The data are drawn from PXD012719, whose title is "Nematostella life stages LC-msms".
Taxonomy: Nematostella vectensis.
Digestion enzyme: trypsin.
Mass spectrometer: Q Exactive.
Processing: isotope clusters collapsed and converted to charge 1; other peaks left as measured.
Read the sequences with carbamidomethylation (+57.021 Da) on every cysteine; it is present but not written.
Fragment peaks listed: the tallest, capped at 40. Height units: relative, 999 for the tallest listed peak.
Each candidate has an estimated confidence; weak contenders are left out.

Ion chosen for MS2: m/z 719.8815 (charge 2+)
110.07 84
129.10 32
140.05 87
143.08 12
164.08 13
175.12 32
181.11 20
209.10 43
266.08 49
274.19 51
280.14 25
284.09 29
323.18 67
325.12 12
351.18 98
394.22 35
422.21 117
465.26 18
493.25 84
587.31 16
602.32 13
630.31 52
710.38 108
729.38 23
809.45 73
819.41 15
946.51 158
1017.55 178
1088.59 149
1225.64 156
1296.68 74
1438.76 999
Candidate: AAAHAAHVFTTVSR, probability 99%
Modified residues: none
Calculated monoisotopic mass: 1437.7477 Da
Precursor mass error: +0.5 ppm
Explained intensity: 90%
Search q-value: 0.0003
Measured neutral mass: 1437.748 Da
Assignments:
110.07 84 immonium H
129.10 32 unassigned
140.05 87 unassigned
143.08 12 b2+
164.08 13 unassigned
175.12 32 y1+
181.11 20 internal AH-CO
209.10 43 internal AH
266.08 49 unassigned
274.19 51 unassigned
280.14 25 internal AAH
284.09 29 unassigned
323.18 67 a4+
325.12 12 unassigned
351.18 98 b4+
394.22 35 a5+
422.21 117 b5+
465.26 18 a6+
493.25 84 b6+
587.31 16 unassigned
602.32 13 a7+
630.31 52 b7+
710.38 108 y6+
729.38 23 b8+
809.45 73 y7+
819.41 15 unassigned
946.51 158 y8+
1017.55 178 y9+
1088.59 149 y10+
1225.64 156 y11+
1296.68 74 y12+
1438.76 999 parent+